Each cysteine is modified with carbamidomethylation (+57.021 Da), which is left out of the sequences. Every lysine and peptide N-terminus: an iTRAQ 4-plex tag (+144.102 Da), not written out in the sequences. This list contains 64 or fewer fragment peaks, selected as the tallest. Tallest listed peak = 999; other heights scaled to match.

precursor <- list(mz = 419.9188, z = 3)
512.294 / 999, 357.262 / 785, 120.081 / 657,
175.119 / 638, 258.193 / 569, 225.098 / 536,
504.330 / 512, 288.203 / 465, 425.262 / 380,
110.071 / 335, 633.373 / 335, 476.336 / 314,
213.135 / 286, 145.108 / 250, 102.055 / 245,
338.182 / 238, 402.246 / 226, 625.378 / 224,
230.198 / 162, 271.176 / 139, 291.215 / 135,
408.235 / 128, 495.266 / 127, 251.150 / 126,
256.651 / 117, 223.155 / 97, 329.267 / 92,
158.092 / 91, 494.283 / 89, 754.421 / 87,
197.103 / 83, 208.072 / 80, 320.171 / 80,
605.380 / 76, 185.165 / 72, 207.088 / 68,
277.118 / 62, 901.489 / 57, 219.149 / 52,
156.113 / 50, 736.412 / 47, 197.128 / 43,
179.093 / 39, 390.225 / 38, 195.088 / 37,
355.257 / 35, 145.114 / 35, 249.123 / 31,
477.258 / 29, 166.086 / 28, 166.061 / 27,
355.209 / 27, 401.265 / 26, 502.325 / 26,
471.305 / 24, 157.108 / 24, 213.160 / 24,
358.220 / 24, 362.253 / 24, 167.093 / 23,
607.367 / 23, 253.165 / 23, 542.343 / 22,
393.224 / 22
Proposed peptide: LVFEISHLR
Probability correct: 99%
PTMs: only the fixed ones
Molecular formula: C56[13C]3H96N15[15N]O14
Mass error: -1.4 ppm
Matched intensity: 89%
Backbone bonds with an ion: 8 of 8
Protein's organism: Mus musculus
Order not shown by the fragments: none
Annotated peaks: y1 (175.119) | y2 (288.203) | y3 (425.262) | y3++ (213.135) | y4 (512.294) | y4++ (256.651) | y5 (625.378) | y6 (754.421) | y7 (901.489) | b1 (258.193) | b2 (357.262) | b3 (504.330) | b4 (633.373) | y1-H2O (157.108) | y1-NH3 (158.092) | y2-NH3 (271.176) | y3-NH3 (408.235) | y4-H2O (494.283) | y4-NH3 (495.266) | y5-H2O (607.367) | y6-H2O (736.412) | a1 (230.198) | a2 (329.267) | a3 (476.336) | a4 (605.380) | int(SH-CO) (197.103) | int(SH-H2O) (207.088) | int(HL-CO) (223.155) | int(SH) (225.098) | int(FE-CO) (249.123) | int(HL) (251.150) | int(FE) (277.118) | int(ISH-H2O) (320.171) | int(ISH) (338.182) | imm E (102.055) | imm H (110.071) | imm F (120.081) | intact tag (145.108)

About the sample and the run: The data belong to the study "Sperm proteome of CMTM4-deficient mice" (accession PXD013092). Species of origin: Mus musculus. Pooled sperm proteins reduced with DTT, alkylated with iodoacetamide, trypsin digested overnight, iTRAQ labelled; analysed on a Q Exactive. Conditions of this sample: material: sperm; itraq mix: Cmtm4 knockout and wild type. The enzyme used for digestion was trypsin. Instrument | Q Exactive.